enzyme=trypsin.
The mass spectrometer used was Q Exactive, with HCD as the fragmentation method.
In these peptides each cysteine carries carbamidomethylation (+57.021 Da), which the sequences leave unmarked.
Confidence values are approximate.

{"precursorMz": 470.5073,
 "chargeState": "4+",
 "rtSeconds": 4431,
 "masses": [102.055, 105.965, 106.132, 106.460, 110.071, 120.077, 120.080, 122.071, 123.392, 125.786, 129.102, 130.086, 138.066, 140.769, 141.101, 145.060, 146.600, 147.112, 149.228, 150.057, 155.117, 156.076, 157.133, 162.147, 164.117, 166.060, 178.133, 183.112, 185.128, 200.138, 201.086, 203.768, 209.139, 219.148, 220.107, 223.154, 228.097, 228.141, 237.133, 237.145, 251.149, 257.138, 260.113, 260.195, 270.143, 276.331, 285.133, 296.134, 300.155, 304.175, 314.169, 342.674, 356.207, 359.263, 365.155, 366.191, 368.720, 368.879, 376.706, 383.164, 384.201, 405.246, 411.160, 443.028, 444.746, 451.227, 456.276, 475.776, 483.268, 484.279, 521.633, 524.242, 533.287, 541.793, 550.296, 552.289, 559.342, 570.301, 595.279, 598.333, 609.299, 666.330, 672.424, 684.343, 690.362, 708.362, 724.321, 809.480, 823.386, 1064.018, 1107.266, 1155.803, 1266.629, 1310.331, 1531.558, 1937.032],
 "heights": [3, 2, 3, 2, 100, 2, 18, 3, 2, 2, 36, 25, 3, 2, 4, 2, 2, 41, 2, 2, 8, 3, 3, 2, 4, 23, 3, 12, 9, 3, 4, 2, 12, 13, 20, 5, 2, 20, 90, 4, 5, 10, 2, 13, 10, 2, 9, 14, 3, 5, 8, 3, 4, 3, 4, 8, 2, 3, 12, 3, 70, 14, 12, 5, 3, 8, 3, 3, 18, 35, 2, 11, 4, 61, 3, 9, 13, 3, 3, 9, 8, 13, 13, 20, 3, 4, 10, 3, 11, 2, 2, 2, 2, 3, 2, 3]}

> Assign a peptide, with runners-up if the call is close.
VHFVSNIDGTHLAEVLK, 99%

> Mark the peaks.
110.071 is imm(H); 237.133 is b2; 384.201 is b3; 541.793 is y10^2; 147.112 is y1; 129.102 is y1-H2O; 484.279 is y9^2; 130.086 is y1-NH3; 684.343 is b6; 120.080 is imm(F); 483.268 is b4; 296.134 is int. GTH; 405.246 is y7^2; 559.342 is y5; 672.424 is y6; 666.330 is b6-H2O; 260.195 is y2; 209.139 is a2; 411.160 is int. DGTH; 257.138 is int. HF-CO; 185.128 is int. LA; 285.133 is int. HF; 598.333 is y11^2; 552.289 is b5-H2O; 314.169 is int. LAE; 451.227 is int. HLAE; 366.191 is b3-H2O; 223.154 is int. HL-CO; 251.149 is int. HL; 201.086 is int. AE; 356.207 is a3; 809.480 is y7; 342.674 is b6^2; 157.133 is int. LA-CO; 300.155 is int. AEV; 570.301 is b5; 359.263 is y3; 102.055 is imm(E); 690.362 is y13-NH3^2

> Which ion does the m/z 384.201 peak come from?
m/z 384.201 corresponds to b3, i.e. the first 3 residues (VHF), charge 1+.

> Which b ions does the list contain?
b2, b3, b4, b5 and b6.

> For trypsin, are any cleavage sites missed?
It has none.